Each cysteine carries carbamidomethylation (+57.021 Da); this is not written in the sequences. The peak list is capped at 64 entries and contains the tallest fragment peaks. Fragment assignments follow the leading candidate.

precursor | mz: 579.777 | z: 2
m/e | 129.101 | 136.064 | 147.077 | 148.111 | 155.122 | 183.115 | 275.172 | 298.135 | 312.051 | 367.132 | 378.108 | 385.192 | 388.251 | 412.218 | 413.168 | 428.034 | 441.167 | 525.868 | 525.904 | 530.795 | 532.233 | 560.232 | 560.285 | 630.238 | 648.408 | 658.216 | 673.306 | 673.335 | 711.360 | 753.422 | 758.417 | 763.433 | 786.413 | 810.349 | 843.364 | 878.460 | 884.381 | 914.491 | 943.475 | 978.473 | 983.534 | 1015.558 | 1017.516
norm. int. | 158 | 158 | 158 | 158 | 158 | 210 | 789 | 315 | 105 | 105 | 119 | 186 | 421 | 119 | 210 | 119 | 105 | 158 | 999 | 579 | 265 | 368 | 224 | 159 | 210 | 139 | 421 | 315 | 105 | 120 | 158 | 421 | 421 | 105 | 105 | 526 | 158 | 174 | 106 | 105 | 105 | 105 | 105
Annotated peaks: 147.08 = y1+, 275.17 = y2+, 388.25 = y3+, 648.41 = y5+, 763.43 = y6+, 878.46 = y7+, 658.22 = b5+, 884.38 = b7+, 183.12 = b2-H3PO4+, 298.14 = b3-H3PO4+, 378.11 = b3-H2O+, 413.17 = b4-H3PO4+, 560.23 = b5-H3PO4+, 786.41 = b7-H3PO4+, 914.49 = b8-H3PO4+, 530.80 = precursor-H3PO4++
Peptide call: S[+79.9663]LDDFLIKQ - 0.99
Formula: C49H80N11O19P
Calculated mass: 1157.5370 Da
Bonds covered: 7 of 8
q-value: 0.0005
Protein match: DNA-binding protein H-NS (hns, P0ACG0)
Protein positions: 129-137
Species: Escherichia coli
Order taken from the database: S1-L2

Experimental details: Sample origin: Escherichia coli. Experimental condition: extract: phosphopeptide enrichment. Proteins were digested with trypsin. Tandem mass spectra were obtained on TripleTOF 5600.